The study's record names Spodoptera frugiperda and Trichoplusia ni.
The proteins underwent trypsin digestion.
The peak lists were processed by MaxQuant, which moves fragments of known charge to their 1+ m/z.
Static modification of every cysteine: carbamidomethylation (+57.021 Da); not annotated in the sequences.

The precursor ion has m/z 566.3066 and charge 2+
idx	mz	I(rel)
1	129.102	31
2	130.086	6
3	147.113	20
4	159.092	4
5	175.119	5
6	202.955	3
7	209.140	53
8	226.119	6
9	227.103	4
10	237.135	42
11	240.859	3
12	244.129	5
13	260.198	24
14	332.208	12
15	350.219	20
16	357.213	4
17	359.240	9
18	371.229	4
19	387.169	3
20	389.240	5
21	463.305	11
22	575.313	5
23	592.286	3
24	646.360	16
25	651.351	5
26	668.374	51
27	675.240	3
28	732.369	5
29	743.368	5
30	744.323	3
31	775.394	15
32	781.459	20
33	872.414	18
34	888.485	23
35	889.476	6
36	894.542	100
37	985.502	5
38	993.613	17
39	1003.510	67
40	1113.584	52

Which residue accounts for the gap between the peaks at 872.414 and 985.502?
gap=113.088; residue=leucine or isoleucine (L/I); residue mass=113.084

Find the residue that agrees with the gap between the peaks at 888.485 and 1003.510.
The interval measures 115.025 and matches aspartate (D), residue mass 115.027.

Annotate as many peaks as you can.
- y8, 1003.510
- y1-H2O, 129.102
- y2, 260.198
- y7, 888.485
- y1, 147.113
- b7, 872.414
- y5, 646.360
- y6, 775.394
- b2-H2O, 226.119
- y1-NH3, 130.086
- b8, 985.502
- b6, 743.368
- b2, 244.129
- y3, 389.240
- y4, 575.313
- b2-NH3, 227.103
- y3-H2O, 371.229
- imm. W, 159.092
- b3, 357.213
- internal EAW, 387.169

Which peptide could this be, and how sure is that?
KDLEAWELK
Match confidence: high
Could also be: none in contention

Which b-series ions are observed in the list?
b2, b3, b6, b7 and b8.

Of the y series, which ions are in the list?
y1, y2, y3, y4, y5, y6, y7 and y8.

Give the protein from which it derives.
Transcription factor A, mitochondrial (LOC113509020, A0A7E5X639, Trichoplusia ni), residues 214 to 222.